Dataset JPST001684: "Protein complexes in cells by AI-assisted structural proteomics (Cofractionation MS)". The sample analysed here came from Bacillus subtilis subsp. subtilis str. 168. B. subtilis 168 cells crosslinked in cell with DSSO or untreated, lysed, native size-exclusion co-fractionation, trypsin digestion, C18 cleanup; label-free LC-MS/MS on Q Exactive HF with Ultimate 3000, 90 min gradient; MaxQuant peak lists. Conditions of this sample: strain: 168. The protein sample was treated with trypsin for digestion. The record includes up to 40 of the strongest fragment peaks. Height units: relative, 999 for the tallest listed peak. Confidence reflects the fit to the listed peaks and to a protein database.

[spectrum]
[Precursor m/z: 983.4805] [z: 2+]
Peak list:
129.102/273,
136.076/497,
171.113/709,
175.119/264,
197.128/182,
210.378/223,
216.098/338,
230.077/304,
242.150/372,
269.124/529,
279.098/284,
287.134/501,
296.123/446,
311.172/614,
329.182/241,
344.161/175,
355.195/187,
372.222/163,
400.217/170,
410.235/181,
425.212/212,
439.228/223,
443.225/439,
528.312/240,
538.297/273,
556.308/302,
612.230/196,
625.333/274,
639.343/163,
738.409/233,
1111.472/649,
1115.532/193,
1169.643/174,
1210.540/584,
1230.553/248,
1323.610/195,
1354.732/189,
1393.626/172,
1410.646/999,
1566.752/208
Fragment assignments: y(2) = 296.123, y(6) = 612.230, y(11) = 1111.472, y(12) = 1210.540, y(13) = 1323.610, y(14) = 1410.646, y(16) = 1566.752, b(2) = 171.113, b(3) = 242.150, b(4) = 329.182, b(5) = 400.217, b(7) = 556.308, b(13) = 1169.643, b(15) = 1354.732, y(2)-NH3 = 279.098, y(14)-NH3 = 1393.626, b(4)-H2O = 311.172, b(6)-H2O = 439.228, b(7)-H2O = 538.297, b(8)-H2O = 625.333, b(9)-H2O = 738.409, a(5) = 372.222, a(7) = 528.312, int GAS = 216.098, int DN = 230.077, int GASA = 287.134, imm. Y = 136.076
Match: IGASAGVSIVKGENASGGDNY (99%)
Precursor error: +1.3 ppm; Matched intensity: 75%; Backbone bonds with an ion: 11 of 20; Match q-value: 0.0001; Source protein: Deoxyribose-phosphate aldolase (deoC, P39121); Residues: 203-223; Species: Bacillus subtilis